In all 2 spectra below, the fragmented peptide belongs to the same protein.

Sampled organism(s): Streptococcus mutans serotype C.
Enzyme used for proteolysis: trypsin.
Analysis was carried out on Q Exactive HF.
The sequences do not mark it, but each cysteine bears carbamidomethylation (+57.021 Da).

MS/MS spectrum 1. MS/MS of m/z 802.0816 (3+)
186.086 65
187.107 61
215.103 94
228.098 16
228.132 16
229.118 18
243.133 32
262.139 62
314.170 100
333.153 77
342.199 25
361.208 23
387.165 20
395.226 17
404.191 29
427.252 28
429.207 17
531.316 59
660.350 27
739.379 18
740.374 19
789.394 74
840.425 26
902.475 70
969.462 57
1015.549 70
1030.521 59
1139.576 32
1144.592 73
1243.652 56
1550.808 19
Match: ANFALGGITNAMVELLEEGLVDK [fairly confident, 90%]
Assignments: y2 +DK (262.139), y3 +V (361.208), y5 +GL (531.316), y6 +E (660.350), y7 +E (789.394), y8 +L (902.475), y9 +L (1015.549), y10 +E (1144.592), y11 +V (1243.652), b2 +AN (186.086), b3 +F (333.153), b4 +A (404.191), b11 (1030.521), b4-17 (387.165), internal LGG (228.132), internal VE (229.118), internal EL (243.133), internal VEL (342.199)
Likely interfering peptide: DVVLLDVTPLSLGIETMGGVFTK, 3+, precursor 802.11. Ions: b2 (215.103), b3 (314.170), y3 (395.226), b4 (427.252), y7 (739.379), y8 (840.425), y9 (969.462), y11 (1139.576)

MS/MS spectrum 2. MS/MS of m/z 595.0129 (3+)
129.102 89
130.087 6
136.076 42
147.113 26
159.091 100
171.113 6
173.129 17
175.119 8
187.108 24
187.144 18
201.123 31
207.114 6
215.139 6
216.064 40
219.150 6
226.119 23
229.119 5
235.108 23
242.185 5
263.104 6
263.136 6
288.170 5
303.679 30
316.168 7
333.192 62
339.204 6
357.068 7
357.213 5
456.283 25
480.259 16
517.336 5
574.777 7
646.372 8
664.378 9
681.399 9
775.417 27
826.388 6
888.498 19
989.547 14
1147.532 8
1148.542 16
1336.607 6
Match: DLKVPQLTIEELKEK [confident, 99%]
Assignments: y1 +K (147.113), y4 +LKE (517.336), y5 +E (646.372), y6 +E (775.417), y7 +I (888.498), y8 +T (989.547), y11^2 +PQL (664.378), b2 +DL (229.119), b3 +K (357.213), b4 +V (456.283), b6 +PQ (681.399), y1-18 (129.102), y1-17 (130.087), b3-18 (339.204), a2 (201.123)

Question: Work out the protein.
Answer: Citrate lyase alpha chain (citF, A0AAX1K3X1).

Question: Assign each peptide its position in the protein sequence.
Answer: ANFALGGITNAMVELLEEGLVDK (302-324), DLKVPQLTIEELKEK (462-476).

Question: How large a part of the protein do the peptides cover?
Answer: 7%, that is 38 of 511 residues.